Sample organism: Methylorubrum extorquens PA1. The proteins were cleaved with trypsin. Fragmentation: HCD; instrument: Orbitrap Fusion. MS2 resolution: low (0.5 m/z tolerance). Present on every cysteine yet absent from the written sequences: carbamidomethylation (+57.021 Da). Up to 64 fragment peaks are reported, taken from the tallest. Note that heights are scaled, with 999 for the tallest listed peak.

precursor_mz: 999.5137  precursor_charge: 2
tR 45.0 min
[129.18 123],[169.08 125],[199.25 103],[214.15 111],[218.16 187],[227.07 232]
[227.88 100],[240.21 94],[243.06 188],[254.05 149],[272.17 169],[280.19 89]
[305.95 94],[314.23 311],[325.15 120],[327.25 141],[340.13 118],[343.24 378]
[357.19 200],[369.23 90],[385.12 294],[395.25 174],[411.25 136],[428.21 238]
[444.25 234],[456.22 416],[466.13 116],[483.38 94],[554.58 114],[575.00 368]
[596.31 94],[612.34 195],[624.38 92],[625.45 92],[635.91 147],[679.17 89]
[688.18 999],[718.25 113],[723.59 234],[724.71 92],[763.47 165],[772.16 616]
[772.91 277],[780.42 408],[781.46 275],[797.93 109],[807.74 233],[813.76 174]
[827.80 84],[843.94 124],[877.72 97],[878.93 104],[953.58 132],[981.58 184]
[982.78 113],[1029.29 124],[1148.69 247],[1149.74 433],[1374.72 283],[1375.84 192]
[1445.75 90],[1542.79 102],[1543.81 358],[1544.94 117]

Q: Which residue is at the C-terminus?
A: Lysine [K].

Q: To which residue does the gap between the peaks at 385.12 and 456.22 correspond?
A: The spacing of 71.10 matches alanine (A), whose residue mass is 71.04.

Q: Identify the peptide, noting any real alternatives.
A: IEAAAPAPEPAAEPAPAPEAK, almost certain, 99%

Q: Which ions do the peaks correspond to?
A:
y2	218.16
y4	444.25
y6	612.34
y8	780.42
y12	1148.69
y12++	575.00
y14	1374.72
y14++	688.18
y15	1445.75
y15++	723.59
y16	1542.79
y16++	772.16
b2	243.06
b3	314.23
b4	385.12
b5	456.22
b7	624.38
y1-H2O	129.18
a4	357.19
a5	428.21
a7	596.31
y14 13C	1375.84

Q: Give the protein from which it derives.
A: Putative penicillin-binding protein 1A bifunctional (TK0001_4877, A0A2N9AVW8), residues 428 to 448 (shared; other genes: 1).

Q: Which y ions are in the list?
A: y2, y4, y6, y8, y12, y14, y15 and y16.

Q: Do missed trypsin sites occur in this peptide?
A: Zero.